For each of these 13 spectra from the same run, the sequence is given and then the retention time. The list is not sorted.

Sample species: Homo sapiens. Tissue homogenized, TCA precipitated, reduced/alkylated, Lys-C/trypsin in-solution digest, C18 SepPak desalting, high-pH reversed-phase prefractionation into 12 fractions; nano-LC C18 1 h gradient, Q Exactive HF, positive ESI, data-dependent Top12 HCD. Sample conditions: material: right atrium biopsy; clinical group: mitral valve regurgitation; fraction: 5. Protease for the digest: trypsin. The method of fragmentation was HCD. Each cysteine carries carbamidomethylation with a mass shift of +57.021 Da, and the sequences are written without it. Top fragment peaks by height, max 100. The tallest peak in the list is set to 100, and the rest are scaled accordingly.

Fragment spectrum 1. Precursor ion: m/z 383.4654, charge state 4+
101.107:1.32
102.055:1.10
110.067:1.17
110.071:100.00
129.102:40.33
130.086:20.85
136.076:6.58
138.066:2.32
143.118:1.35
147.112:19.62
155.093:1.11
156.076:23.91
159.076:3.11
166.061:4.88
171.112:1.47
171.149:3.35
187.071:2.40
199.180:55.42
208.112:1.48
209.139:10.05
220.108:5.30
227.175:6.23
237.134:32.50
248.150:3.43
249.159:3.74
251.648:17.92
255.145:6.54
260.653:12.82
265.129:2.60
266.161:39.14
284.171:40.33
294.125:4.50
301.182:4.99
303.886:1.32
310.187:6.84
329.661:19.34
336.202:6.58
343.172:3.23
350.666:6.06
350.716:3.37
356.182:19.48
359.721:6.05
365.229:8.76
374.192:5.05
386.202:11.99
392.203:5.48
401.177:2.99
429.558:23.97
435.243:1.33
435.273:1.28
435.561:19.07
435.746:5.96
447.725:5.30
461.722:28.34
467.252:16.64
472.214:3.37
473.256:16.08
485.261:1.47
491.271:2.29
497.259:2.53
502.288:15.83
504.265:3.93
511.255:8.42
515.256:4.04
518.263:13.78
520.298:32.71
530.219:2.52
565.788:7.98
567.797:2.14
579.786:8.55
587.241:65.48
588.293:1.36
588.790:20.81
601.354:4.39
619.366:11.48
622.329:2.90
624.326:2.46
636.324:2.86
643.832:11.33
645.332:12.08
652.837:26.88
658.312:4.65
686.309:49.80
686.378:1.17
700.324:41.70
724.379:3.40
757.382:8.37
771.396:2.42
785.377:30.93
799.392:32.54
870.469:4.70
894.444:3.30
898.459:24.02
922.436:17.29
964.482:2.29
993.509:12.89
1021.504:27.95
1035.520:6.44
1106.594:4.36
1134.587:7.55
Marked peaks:
147.112	y1
284.171	y2
520.298	y4
260.653	y4++
619.366	y5
310.187	y5++
359.721	y6++
624.326	y10++
652.837	y11++
435.561	y11+++
473.256	y12+++
227.175	b2
129.102	y1-H2O
130.086	y1-NH3
266.161	y2-H2O
365.229	y3-H2O
502.288	y4-H2O
643.832	y11-H2O++
199.180	a2
336.202	internal-VVH
343.172	internal-GER
374.192	internal-HVH
401.177	internal-RED
435.273	internal-VVHV
472.214	internal-GERE
530.219	internal-ERED
101.107	imm(K)
102.055	imm(E)
110.071	imm(H)
ID: LLGEREDVVHVHK (prob. 0.99)
Elution time: 17.9 minutes

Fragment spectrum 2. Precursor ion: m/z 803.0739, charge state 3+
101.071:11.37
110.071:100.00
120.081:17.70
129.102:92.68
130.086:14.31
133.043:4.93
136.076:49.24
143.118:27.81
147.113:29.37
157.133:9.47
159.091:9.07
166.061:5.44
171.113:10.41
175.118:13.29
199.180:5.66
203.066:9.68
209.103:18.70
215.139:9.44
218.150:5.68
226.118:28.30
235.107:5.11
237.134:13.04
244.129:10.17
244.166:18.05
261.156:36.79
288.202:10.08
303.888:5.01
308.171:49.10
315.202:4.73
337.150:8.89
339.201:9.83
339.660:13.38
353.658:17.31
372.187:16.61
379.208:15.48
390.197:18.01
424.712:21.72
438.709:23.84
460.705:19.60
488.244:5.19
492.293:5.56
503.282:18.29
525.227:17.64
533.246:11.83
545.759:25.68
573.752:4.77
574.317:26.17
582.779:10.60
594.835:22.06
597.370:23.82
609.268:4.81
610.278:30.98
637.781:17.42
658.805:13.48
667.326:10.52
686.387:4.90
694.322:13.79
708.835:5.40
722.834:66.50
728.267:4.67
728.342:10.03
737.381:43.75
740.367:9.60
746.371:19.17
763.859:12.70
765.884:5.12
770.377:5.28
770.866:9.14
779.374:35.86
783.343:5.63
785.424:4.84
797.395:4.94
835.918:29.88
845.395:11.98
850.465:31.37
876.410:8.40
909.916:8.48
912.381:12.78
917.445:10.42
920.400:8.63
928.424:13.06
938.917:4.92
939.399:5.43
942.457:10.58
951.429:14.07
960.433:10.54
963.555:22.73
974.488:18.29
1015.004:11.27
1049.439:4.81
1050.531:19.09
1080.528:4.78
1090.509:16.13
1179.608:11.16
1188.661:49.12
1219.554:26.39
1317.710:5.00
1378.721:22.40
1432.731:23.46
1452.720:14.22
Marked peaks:
147.113	y1
261.156	y2
390.197	y3
503.282	y4
574.317	y5
737.381	y6
850.465	y7
963.555	y8
1188.661	y10
594.835	y10++
1317.710	y11
1432.731	y12
1015.004	y17++
1050.531	y18++
746.371	y19+++
171.113	b2
308.171	b3
379.208	b4
492.293	b5
876.410	b8
438.709	b8++
488.244	b9++
1090.509	b10
545.759	b10++
1219.554	b11
610.278	b11++
658.805	b12++
722.834	b13++
779.374	b14++
835.918	b15++
917.445	b16++
129.102	y1-H2O
130.086	y1-NH3
244.129	y2-NH3
372.187	y3-H2O
770.377	b14-H2O++
770.866	b14-NH3++
143.118	a2
797.395	prec-NH3+++
209.103	internal-AH
226.118	internal-PQ
235.107	internal-YA
237.134	internal-HV
339.201	internal-PQL
686.387	internal-PQLLYA
101.071	imm(Q)
110.071	imm(H)
133.043	imm(C(cam))
136.076	imm(Y)
ID: VAHALCSHVDEPQLLYAIENK (prob. 0.99)
Elution time: 42.7 minutes

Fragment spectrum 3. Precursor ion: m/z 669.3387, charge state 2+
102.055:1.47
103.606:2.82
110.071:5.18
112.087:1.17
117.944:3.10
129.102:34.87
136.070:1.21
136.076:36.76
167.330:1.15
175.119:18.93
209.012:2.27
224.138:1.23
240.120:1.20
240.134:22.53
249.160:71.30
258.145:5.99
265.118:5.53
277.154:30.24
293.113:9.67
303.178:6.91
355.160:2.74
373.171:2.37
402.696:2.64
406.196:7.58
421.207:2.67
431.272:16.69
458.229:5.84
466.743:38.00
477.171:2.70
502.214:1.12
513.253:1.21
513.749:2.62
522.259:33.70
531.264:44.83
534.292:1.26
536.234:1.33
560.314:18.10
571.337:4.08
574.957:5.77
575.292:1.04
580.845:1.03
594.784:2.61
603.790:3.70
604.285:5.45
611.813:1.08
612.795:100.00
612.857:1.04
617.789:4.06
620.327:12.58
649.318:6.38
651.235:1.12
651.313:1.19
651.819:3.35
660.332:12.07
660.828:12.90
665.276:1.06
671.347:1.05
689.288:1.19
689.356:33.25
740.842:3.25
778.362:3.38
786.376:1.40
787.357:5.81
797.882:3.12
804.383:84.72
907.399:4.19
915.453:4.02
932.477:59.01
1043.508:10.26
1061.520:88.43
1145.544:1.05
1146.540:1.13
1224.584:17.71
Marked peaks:
175.119	y1
303.178	y2
431.272	y3
560.314	y4
689.356	y5
804.383	y6
402.696	y6++
932.477	y7
466.743	y7++
1061.520	y8
531.264	y8++
1224.584	y9
612.795	y9++
277.154	b2
406.196	b3
534.292	b4
649.318	b5
778.362	b6
907.399	b7
671.347	y5-H2O
786.376	y6-H2O
787.357	y6-NH3
915.453	y7-NH3
458.229	y7-NH3++
1043.508	y8-H2O
522.259	y8-H2O++
603.790	y9-H2O++
604.285	y9-NH3++
1145.544	b9-H2O
249.160	a2
660.332	prec-H2O++
660.828	prec-NH3++
240.134	internal-EK-H2O
258.145	internal-EK
265.118	internal-YE-CO
293.113	internal-YE
355.160	internal-EKD-H2O
373.171	internal-EKD
421.207	internal-YEK
502.214	internal-EKDE
536.234	internal-YEKD
102.055	imm(E)
112.087	imm(R-NH3)
136.076	imm(Y)
1146.540	b9-H2O isotope
ID: IYEKDEEKQR (prob. 0.99)
Elution time: 5.5 minutes

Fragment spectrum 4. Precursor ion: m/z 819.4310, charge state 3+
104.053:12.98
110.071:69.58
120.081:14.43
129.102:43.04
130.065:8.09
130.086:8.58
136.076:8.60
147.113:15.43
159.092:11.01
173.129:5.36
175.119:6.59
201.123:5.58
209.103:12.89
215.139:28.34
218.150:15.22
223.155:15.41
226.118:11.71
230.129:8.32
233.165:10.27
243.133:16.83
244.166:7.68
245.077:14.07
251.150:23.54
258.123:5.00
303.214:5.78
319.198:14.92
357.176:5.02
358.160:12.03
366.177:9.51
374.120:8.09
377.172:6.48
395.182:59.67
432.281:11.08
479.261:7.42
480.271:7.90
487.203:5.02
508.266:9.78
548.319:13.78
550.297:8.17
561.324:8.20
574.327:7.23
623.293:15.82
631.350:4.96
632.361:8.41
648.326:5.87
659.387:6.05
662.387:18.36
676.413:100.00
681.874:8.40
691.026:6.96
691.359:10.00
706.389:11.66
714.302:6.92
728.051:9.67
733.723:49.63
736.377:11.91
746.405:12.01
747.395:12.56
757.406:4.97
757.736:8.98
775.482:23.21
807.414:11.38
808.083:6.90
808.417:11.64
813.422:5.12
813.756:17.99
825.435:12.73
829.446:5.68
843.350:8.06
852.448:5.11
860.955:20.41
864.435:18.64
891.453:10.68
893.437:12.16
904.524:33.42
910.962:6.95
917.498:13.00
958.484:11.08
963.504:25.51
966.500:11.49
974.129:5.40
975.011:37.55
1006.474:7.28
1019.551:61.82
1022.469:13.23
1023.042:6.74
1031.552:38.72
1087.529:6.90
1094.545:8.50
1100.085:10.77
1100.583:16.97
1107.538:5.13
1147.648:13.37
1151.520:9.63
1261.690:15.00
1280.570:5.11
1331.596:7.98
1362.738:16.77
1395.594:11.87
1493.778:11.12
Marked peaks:
147.113	y1
303.214	y2
676.413	y5
775.482	y6
904.524	y7
1019.551	y8
1147.648	y9
574.327	y9++
1261.690	y10
631.350	y10++
1362.738	y11
681.874	y11++
1493.778	y12
747.395	y12++
825.435	y14++
860.955	y15++
917.498	y16++
975.011	y17++
1031.552	y18++
1100.085	y19++
733.723	y19+++
757.406	y20+++
258.123	b2
395.182	b3
508.266	b4
623.293	b5
736.377	b6
807.414	b7
864.435	b8
963.504	b9
1094.545	b10
129.102	y1-H2O
130.086	y1-NH3
659.387	y5-NH3
852.448	y15-NH3++
966.500	y17-NH3++
1023.042	y18-NH3++
377.172	b3-H2O
230.129	a2
480.271	a4
813.422	prec-H2O+++
813.756	prec-NH3+++
209.103	internal-AH
223.155	internal-HL-CO
245.077	internal-DE
251.150	internal-HL
357.176	internal-DIAG
366.177	internal-HLD
479.261	internal-HLDI
104.053	imm(M)
110.071	imm(H)
136.076	imm(Y)
159.092	imm(W)
757.736	y20+++ isotope
808.417	b7 isotope
1100.583	y19++ isotope
ID: WAHLDIAGVMTNKDEVPYLRK (prob. 0.98)
Likely interfering peptide: LEDEEEM(ox)NAELTAK [z=2] - y2 218.150, b2 243.133, y3 319.198, b3 358.160, y4 432.281, b4 487.203, y5 561.324, y6 632.361, y7 746.405, y8 893.437, y10 1151.520, y11 1280.570, y12 1395.594
Elution time: 46.1 minutes

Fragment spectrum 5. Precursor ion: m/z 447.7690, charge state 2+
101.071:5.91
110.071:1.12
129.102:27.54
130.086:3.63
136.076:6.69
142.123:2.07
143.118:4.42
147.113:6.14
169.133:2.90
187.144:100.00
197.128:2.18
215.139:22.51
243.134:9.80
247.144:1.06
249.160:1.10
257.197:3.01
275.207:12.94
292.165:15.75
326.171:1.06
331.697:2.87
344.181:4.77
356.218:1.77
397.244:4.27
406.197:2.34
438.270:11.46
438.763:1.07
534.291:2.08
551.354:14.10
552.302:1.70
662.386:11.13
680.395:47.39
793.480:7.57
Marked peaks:
147.113	y1
275.207	y2
551.354	y4
680.395	y5
793.480	y6
397.244	y6++
215.139	b2
344.181	b3
129.102	y1-H2O
130.086	y1-NH3
257.197	y2-H2O
662.386	y5-H2O
331.697	y5-H2O++
197.128	b2-H2O
326.171	b3-H2O
187.144	a2
438.763	prec-H2O++
243.134	internal-LE
406.197	internal-LEY
534.291	internal-EYIK
136.076	imm(Y)
ID: TLEYIKK (prob. 0.98)
Elution time: 31.8 minutes

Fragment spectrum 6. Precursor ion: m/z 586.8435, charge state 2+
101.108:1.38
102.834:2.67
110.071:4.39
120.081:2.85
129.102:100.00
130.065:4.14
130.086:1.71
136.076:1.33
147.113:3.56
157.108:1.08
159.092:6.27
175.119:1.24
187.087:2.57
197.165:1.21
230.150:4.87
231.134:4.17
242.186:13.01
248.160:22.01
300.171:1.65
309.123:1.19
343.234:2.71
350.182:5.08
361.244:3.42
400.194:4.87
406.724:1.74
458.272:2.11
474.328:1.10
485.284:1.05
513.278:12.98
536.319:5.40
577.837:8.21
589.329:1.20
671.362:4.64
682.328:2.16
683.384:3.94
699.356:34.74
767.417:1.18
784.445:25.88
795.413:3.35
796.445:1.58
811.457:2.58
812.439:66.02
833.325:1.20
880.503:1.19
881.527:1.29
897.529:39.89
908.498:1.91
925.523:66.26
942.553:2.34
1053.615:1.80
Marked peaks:
248.160	y2
361.244	y3
474.328	y4
400.194	b3
513.278	b4
699.356	b5
350.182	b5++
812.439	b6
406.724	b6++
925.523	b7
1053.615	b8
230.150	y2-H2O
231.134	y2-NH3
343.234	y3-H2O
682.328	b5-NH3
795.413	b6-NH3
908.498	b7-NH3
485.284	a4
671.362	a5
784.445	a6
897.529	a7
577.837	prec-H2O++
242.186	internal-LK
300.171	internal-IW
101.108	imm(K)
159.092	imm(W)
ID: RNEIWLLKT (prob. 0.99)
Elution time: 36.1 minutes

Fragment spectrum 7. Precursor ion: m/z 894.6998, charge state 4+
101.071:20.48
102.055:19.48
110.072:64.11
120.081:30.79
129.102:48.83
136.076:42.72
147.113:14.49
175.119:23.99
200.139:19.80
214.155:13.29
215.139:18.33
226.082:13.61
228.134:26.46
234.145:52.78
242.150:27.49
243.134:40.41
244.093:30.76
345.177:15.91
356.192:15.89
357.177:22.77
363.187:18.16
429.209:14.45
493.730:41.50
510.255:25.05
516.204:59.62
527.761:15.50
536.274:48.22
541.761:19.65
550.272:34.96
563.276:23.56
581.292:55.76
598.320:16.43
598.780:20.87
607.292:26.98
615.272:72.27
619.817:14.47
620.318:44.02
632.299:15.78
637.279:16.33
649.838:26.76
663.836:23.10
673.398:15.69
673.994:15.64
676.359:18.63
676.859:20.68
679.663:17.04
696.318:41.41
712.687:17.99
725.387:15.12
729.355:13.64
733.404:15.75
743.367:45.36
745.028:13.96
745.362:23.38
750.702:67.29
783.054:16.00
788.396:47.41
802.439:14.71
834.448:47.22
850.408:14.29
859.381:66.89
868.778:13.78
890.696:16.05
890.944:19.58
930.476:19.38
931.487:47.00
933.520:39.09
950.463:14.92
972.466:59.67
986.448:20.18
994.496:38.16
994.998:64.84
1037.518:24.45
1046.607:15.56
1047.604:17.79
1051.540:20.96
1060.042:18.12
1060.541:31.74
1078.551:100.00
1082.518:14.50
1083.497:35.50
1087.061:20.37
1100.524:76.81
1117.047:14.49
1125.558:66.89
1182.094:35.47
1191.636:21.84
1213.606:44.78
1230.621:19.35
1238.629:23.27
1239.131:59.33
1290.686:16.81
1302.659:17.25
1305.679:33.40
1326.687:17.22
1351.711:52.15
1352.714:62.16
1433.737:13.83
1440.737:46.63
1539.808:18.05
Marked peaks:
147.113	y1
234.145	y2
363.187	y3
510.255	y4
581.292	y5
696.318	y6
859.381	y7
972.466	y8
1100.524	y9
1213.606	y10
1440.737	y12
1539.808	y13
1060.042	y18++
1239.131	y21++
516.204	b4
615.272	b5
743.367	b6
429.209	b7++
986.448	b8
493.730	b8++
550.272	b9++
607.292	b10++
663.836	b11++
729.355	b12++
850.408	b14++
950.463	b16++
679.663	b17+++
712.687	b18+++
1125.558	b19++
750.702	b19+++
1182.094	b20++
788.396	b20+++
1238.629	b21++
1302.659	b22++
868.778	b22+++
129.102	y1-H2O
345.177	y3-H2O
563.276	y5-H2O
1083.497	y9-NH3
930.476	y16-NH3++
1051.540	y18-NH3++
1230.621	y21-NH3++
1082.518	b9-NH3
541.761	b9-NH3++
598.780	b10-NH3++
200.139	internal-IN-CO
214.155	internal-QL-CO
215.139	internal-EI-CO
226.082	internal-NE-H2O
228.134	internal-IN
242.150	internal-QL
243.134	internal-EI
244.093	internal-NE
356.192	internal-NQL
357.177	internal-NEI
101.071	imm(Q)
102.055	imm(E)
110.072	imm(H)
120.081	imm(F)
136.076	imm(Y)
1060.541	y18++ isotope
ID: DREDVKNEINIMNQLSHVNLIQLYDAFESK (prob. 0.99)
Elution time: 56.9 minutes

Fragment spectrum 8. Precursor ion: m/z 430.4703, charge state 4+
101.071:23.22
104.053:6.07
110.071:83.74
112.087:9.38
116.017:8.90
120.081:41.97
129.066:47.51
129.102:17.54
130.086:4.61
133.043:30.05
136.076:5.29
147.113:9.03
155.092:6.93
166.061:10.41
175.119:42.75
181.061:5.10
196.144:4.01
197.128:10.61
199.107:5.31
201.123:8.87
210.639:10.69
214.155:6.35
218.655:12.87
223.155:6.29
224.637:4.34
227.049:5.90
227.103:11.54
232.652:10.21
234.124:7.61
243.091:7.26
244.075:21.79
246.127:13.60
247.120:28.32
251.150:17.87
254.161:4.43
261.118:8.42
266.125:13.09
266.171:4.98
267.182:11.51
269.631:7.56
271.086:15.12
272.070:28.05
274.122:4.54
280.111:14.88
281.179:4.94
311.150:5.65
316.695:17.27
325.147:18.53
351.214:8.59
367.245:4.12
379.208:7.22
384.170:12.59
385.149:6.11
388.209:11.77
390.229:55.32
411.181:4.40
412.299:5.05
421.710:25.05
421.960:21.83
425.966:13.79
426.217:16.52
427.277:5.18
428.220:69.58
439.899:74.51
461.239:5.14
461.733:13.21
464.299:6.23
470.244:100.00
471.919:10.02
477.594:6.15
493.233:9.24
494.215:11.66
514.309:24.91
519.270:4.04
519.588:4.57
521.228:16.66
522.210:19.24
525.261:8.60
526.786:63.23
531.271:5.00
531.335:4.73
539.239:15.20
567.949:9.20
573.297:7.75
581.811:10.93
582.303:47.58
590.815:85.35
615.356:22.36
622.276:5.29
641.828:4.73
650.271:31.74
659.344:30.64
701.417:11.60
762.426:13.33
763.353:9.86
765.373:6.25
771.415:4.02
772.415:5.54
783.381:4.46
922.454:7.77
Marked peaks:
175.119	y1
531.335	y4
266.171	y4++
316.695	y5++
390.229	y6++
470.244	y7++
526.786	y8++
590.815	y9++
659.344	y10++
439.899	y10+++
477.594	y11+++
539.239	b4
427.277	y3-NH3
514.309	y4-NH3
615.356	y5-NH3
762.426	y6-NH3
922.454	y7-NH3
461.239	y7-H2O++
461.733	y7-NH3++
581.811	y9-H2O++
582.303	y9-NH3++
271.086	b2-H2O
272.070	b2-NH3
384.170	b3-H2O
385.149	b3-NH3
521.228	b4-H2O
522.210	b4-NH3
261.118	b4-H2O++
650.271	b5-NH3
325.147	b5-H2O++
763.353	b6-NH3
101.071	a1
425.966	prec-H2O++++
426.217	prec-NH3++++
201.123	internal-SL
223.155	internal-IH-CO
246.127	internal-CI-CO
251.150	internal-IH
266.125	internal-HQ
274.122	internal-CI
379.208	internal-IHQ
411.181	internal-CIH
110.071	imm(H)
112.087	imm(R-NH3)
120.081	imm(F)
133.043	imm(C(cam))
ID: QCIHQLCFTSLRR (prob. 0.99)
Elution time: 28.3 minutes

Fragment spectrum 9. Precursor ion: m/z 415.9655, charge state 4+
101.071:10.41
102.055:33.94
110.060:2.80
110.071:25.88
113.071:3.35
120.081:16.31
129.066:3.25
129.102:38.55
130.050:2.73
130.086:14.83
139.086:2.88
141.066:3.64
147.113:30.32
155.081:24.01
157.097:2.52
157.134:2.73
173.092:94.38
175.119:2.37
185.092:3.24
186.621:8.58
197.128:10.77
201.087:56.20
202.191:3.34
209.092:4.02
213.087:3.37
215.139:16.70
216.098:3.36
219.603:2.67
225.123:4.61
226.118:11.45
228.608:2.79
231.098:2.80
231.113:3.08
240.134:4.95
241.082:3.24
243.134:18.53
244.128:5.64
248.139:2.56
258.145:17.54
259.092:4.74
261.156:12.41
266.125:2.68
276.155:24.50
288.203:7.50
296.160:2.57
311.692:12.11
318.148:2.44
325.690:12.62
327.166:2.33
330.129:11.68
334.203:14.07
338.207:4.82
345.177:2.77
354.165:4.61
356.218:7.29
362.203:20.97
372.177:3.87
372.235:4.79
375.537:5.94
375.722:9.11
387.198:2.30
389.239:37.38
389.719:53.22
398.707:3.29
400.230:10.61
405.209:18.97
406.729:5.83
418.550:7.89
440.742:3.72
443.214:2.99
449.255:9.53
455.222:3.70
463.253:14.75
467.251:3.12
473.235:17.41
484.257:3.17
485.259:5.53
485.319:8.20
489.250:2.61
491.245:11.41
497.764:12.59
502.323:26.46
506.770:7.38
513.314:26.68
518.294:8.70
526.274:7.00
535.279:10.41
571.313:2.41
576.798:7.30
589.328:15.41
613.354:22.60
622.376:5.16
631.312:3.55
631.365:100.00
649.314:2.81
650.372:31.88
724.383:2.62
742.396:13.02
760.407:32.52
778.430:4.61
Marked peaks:
147.113	y1
261.156	y2
362.203	y3
491.245	y4
649.314	y6
631.312	y11++
473.235	y13+++
400.230	b4
513.314	b5
650.372	b6
325.690	b6++
778.430	b7
389.719	b7++
463.253	b8++
506.770	b9++
535.279	b10++
129.102	y1-H2O
130.086	y1-NH3
244.128	y2-NH3
345.177	y3-NH3
173.092	y3-NH3++
497.764	b9-H2O++
526.274	b10-H2O++
576.798	b11-H2O++
372.235	a4
485.319	a5
622.376	a6
101.071	imm(Q)
102.055	imm(E)
110.071	imm(H)
120.081	imm(F)
ID: SRGVLHQFSGTETNK (prob. 0.99)
Elution time: 14.3 minutes

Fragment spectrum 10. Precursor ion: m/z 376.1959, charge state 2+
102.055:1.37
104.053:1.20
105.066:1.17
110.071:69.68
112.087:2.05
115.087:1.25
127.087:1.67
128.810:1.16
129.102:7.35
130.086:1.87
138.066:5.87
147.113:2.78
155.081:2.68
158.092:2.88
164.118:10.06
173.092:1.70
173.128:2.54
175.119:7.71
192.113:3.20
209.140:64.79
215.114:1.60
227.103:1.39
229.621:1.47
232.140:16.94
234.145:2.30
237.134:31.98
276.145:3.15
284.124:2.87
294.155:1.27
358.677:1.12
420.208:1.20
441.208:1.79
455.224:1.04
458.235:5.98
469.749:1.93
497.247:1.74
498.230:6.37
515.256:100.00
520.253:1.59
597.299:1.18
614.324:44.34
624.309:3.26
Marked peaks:
175.119	y1
232.140	y2
458.235	y4
229.621	y4++
515.256	y5
614.324	y6
237.134	b2
294.155	b3
520.253	b5
158.092	y1-NH3
215.114	y2-NH3
441.208	y4-NH3
497.247	y5-H2O
498.230	y5-NH3
597.299	y6-NH3
276.145	b3-H2O
209.140	a2
127.087	internal-GP-CO
155.081	internal-GP
227.103	internal-PE
284.124	internal-GPE
102.055	imm(E)
110.071	imm(H)
112.087	imm(R-NH3)
ID: HVGPEGR (prob. 0.99)
Elution time: 0.0 minutes

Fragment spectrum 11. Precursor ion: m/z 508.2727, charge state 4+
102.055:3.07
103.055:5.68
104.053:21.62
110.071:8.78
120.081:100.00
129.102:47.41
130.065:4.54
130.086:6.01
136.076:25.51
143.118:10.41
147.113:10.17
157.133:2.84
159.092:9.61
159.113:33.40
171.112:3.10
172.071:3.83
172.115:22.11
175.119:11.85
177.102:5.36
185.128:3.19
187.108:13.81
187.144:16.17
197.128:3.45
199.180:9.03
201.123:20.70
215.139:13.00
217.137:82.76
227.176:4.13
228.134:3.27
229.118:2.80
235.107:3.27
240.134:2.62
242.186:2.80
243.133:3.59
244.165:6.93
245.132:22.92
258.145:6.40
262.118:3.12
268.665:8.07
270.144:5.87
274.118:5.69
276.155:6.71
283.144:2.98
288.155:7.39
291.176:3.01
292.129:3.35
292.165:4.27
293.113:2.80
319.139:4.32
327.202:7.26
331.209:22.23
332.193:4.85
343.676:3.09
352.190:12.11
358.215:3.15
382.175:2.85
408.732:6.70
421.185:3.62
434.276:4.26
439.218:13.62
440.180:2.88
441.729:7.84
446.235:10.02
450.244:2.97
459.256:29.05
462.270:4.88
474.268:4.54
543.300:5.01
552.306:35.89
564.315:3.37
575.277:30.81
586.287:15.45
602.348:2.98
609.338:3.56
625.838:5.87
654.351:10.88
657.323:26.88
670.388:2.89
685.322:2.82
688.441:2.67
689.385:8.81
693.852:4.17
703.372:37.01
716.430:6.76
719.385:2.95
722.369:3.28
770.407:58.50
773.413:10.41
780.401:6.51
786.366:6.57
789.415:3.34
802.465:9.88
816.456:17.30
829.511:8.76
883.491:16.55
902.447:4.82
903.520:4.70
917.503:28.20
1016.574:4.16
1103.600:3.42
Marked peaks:
175.119	y1
331.209	y3
446.235	y4
575.277	y5
703.372	y6
352.190	y6++
816.456	y7
408.732	y7++
917.503	y8
459.256	y8++
1016.574	y9
1103.600	y10
552.306	y10++
625.838	y11++
654.351	y12++
292.165	b2
462.270	b4
609.338	b5
780.401	b7
343.676	y6-NH3++
543.300	y10-H2O++
434.276	a4
270.144	internal-SVT-H2O
274.118	internal-GFS-H2O
288.155	internal-SVT
292.129	internal-GFS
319.139	internal-FNG
102.055	imm(E)
120.081	imm(F)
136.076	imm(Y)
ID: YKGIFNGFSVTLKEDGVR (prob. 0.99)
Elution time: 43.8 minutes

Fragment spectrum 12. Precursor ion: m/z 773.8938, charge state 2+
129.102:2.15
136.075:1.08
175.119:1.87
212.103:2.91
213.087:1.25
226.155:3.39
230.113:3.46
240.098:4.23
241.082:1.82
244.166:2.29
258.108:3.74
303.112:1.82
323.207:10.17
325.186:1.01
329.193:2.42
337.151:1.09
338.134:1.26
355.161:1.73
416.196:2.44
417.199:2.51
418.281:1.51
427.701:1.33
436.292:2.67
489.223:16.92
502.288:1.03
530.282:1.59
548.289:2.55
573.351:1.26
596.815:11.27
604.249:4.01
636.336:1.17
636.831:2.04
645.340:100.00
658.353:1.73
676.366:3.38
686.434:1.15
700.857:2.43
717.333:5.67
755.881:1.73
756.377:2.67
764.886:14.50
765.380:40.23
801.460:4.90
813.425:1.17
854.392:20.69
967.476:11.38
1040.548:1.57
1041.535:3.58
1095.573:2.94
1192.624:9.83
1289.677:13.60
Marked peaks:
175.119	y1
329.193	y3
489.223	y4
604.249	y5
717.333	y6
854.392	y7
427.701	y7++
967.476	y8
1095.573	y9
548.289	y9++
1192.624	y10
596.815	y10++
1289.677	y11
645.340	y11++
258.108	b2
355.161	b3
636.336	y11-H2O++
636.831	y11-NH3++
700.857	y12-H2O++
240.098	b2-H2O
241.082	b2-NH3
337.151	b3-H2O
338.134	b3-NH3
676.366	b6-NH3
813.425	b7-NH3
1040.548	b9-H2O
1041.535	b9-NH3
230.113	a2
764.886	prec-H2O++
765.380	prec-NH3++
226.155	internal-PK
323.207	internal-PPK
436.292	internal-PPKI
573.351	internal-PPKIH
686.434	internal-PPKIHL
ID: QEPPKIHLDCPGR (prob. 0.99)
Elution time: 20.1 minutes

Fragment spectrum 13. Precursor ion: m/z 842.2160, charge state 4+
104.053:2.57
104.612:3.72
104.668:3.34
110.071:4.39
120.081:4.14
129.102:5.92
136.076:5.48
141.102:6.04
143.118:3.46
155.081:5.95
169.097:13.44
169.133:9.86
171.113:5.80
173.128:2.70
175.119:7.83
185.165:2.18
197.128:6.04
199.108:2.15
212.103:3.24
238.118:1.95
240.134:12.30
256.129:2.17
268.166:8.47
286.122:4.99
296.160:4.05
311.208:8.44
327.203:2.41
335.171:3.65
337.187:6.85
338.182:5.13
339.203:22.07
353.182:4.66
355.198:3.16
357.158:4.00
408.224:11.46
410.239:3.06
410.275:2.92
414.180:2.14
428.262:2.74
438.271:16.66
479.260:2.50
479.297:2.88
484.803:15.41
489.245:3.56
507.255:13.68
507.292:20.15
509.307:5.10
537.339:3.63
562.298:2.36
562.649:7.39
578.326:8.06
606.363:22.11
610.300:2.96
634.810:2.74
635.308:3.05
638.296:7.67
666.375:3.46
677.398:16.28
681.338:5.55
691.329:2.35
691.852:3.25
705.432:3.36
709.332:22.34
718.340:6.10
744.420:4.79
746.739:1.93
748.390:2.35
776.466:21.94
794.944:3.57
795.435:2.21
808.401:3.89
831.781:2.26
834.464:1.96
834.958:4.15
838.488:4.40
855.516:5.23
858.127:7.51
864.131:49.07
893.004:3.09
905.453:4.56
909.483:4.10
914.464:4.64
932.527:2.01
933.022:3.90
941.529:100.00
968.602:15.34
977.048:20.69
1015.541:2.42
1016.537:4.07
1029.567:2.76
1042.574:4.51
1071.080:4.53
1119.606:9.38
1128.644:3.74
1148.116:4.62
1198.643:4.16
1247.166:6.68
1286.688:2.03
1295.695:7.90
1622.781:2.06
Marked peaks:
175.119	y1
855.516	y7
428.262	y7++
968.602	y8
484.803	y8++
666.375	y11++
744.420	y13++
794.944	y14++
562.649	y15+++
893.004	y16++
941.529	y17++
977.048	y18++
1042.574	y19++
1071.080	y20++
1119.606	y21++
746.739	y21+++
1148.116	y22++
1198.643	y23++
1247.166	y24++
831.781	y24+++
1295.695	y25++
864.131	y25+++
171.113	b2
268.166	b3
339.203	b4
507.292	b6
578.326	b7
677.398	b8
776.466	b9
1128.644	b13
838.488	y7-NH3
834.464	y15-H2O++
834.958	y15-NH3++
932.527	y17-H2O++
933.022	y17-NH3++
1286.688	y25-H2O++
143.118	a2
311.208	a4
479.297	a6
141.102	internal-AP-CO
155.081	internal-GP
169.097	internal-AP
169.133	internal-VP-CO
197.128	internal-VP
199.108	internal-PT
212.103	internal-GPG
238.118	internal-PTG-H2O
240.134	internal-APA
256.129	internal-PTG
286.122	internal-PGM
296.160	internal-PPT
337.187	internal-APAP
353.182	internal-PPTG
355.198	internal-VPTG
357.158	internal-PGMA
408.224	internal-PAPAA
438.271	internal-PAAVV
507.255	internal-PPTGPG
104.053	imm(M)
120.081	imm(F)
ID: VAPAPAAVVPPTGPGMAPVPTGVFTDIPISNIRR (prob. 0.99)
Elution time: 54.2 minutes